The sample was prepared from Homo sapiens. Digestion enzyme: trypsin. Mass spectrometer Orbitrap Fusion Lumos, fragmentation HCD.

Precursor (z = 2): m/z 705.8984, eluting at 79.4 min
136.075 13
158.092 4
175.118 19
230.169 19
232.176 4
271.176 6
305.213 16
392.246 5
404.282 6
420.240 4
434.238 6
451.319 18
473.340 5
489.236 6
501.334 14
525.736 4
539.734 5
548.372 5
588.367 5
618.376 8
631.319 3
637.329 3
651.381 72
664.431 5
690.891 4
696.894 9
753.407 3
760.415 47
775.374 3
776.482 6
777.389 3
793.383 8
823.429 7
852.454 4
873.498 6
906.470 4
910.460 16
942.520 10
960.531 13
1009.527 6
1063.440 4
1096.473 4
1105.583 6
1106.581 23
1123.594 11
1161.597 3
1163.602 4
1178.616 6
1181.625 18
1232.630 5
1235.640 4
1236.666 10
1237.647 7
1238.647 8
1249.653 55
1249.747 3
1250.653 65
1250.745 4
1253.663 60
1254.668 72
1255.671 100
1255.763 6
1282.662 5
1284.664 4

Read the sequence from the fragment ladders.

Given a precursor m/z of 705.8984 and a charge of 2+, the neutral mass equals 1409.782 Da.

y series | from C-terminus | start H2O + H+ (19.018):
y1 175.118: +156.100 = R
y 651.381: +476.263 = a stretch of undetermined residues
y 823.429: +172.048 = a mass that would fit D + G
y 910.460: +87.031 = S
y 1009.527: +99.067 = V
The whole peptide (MH+) lies 401.26 above the last y ion, matching P with the terminal +304.21

Take a proton (1.007) as the start and read the b series from the N-terminus:
b2 501.334: +500.327 = a mass that would fit P + V, after taking off the terminal +304.21
b3 588.367: +87.033 = S
b5 760.415: +172.048 = a mass that would fit D + G
b6 873.498: +113.083 = L/I
b7 960.531: +87.033 = S
b8 1123.594: +163.063 = Y
b9 1236.666: +113.072 = L/I
What remains between the final b ion and the whole peptide (MH+, less water)? 156.11 = R

What the steps support is [TMTpro]-PVS[172.048 Da]LSYLR; they leave the rest open. Mass does not tell L from I, so L stands for either.

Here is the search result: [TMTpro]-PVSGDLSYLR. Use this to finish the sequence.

GD accounts for the 172.048 gap (calc. 172.048).
The whole peptide comes to 1409.784 Da, against 1409.782 measured.

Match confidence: confident, 99%
Matched peaks:
136.075	immonium Y
158.092	y1-NH3
175.118	y1
271.176	y2-NH3
305.213	cleaved tag
434.238	y3-NH3
473.340	a2
501.334	b2
588.367	b3
651.381	y5
696.894	parent-H2O++
760.415	b5
823.429	y7
873.498	b6
910.460	y8
942.520	b7-H2O
960.531	b7
1009.527	y9
1105.583	b8-H2O
1123.594	b8
1236.666	b9